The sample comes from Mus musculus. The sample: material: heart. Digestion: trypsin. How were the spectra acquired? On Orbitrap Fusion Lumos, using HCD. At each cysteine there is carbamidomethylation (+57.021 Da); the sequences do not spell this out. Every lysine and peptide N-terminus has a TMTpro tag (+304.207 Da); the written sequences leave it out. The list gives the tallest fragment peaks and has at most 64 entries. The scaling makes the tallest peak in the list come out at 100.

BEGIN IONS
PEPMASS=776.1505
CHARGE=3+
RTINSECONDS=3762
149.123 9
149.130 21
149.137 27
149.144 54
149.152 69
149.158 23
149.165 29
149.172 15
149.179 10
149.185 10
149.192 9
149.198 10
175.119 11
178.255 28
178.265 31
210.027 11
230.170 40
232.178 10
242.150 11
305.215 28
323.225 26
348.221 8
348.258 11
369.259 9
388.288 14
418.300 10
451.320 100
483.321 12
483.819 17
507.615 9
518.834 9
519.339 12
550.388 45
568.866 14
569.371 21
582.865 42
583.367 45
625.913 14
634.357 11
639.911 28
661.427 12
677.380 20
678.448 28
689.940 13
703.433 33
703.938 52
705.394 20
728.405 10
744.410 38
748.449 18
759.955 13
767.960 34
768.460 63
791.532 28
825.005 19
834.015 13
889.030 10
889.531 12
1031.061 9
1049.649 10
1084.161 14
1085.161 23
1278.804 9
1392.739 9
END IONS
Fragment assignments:
451.320,y1 +K
550.388,y2 +V
678.448,y3 +Q
791.532,y4 +L
369.259,b1++ +K
483.321,b3++ +VE
518.834,b4++ +A
583.367,b5++ +Q[Deamidated]
1278.804,b6 +L
639.911,b6++
703.938,b7++ +Q
768.460,b8++ +E
825.005,b9++ +L
889.030,b10++ +Q
661.427,y3-NH3
759.955,b8-NH3++
305.215,tag ion
519.339,b4++ isotope
889.531,b10++ isotope
Peptide matches:
* KVEAQ[Deamidated]LQELQVK, 0.85
Calculated monoisotopic mass: 2325.4089 Da
Precursor mass error: +8.9 ppm
Share of listed intensity explained: 38%
Cleavages seen: 10 of 11
Taxon: Mus musculus
Observed mass: 2325.430 Da